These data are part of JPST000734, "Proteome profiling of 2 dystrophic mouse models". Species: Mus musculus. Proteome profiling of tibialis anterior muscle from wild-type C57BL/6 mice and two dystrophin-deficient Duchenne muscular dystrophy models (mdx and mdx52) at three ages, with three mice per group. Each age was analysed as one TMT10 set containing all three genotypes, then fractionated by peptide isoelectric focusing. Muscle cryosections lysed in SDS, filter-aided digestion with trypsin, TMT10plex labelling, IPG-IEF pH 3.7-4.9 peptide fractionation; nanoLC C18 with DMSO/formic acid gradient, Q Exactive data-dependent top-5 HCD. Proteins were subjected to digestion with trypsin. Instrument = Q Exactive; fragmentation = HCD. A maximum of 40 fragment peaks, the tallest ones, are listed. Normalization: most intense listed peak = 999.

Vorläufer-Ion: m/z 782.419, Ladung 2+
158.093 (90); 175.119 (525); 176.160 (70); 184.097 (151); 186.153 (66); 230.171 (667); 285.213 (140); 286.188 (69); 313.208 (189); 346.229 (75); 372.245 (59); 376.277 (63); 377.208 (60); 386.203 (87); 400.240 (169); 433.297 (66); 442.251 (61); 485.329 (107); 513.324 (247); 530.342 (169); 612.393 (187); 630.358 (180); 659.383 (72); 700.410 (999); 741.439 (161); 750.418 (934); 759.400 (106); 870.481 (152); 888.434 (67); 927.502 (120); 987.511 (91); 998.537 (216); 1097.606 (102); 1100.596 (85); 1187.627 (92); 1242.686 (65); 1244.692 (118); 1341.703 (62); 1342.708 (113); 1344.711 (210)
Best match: (tmt)-M(ox)SLVEEGAVK(succ)R, 80%
Neutral mass: 1562.823 Da
Peak labels: 158.093 is y(1)-17, 175.119 is y(1), 230.171 is cleaved tag, 377.208 is b(1), 386.203 is y(2)-17, 400.240 is b(2)-64, 513.324 is b(3)-64, 612.393 is b(4)-64, 630.358 is y(5), 741.439 is b(5)-64, 750.418 is parent-64^2, 759.400 is y(6), 870.481 is b(6)-64, 927.502 is b(7)-64, 987.511 is y(8), 998.537 is b(8)-64, 1097.606 is b(9)-64, 1100.596 is y(9), 1187.627 is y(10)